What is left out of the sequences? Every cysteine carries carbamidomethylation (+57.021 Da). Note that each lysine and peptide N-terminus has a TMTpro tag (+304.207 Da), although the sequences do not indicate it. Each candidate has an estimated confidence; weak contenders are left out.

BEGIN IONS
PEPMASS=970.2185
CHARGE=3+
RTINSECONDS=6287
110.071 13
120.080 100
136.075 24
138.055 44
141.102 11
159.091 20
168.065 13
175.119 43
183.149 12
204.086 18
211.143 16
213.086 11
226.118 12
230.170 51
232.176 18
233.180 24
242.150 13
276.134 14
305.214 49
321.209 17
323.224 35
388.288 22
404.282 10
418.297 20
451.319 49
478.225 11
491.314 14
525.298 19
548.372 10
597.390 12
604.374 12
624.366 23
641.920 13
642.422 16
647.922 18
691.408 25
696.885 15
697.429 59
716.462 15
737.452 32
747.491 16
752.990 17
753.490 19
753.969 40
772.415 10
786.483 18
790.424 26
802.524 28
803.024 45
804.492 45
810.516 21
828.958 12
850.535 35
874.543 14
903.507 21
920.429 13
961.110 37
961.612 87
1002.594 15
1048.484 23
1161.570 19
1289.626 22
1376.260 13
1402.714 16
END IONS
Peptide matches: {"LKSLE[Methyl]AEILQLQEELASSER": 0.80, "other": 0.20}
Measured neutral mass: 2907.634 Da
Peaks accounted for: 175.119 (y1), 305.214 (whole tag), 418.297 (b1), 478.225 (y4), 597.390 (b5 2+), 697.429 (b7 2+), 753.969 (b8 2+), 810.516 (b9 2+), 874.543 (b10 2+), 920.429 (y8), 1048.484 (y9), 1161.570 (y10), 1289.626 (y11), 1402.714 (y12)

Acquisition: The analysed material came from Homo sapiens. The protease used was trypsin. Fragmentation was carried out by HCD, with Orbitrap Exploris 480 as the instrument.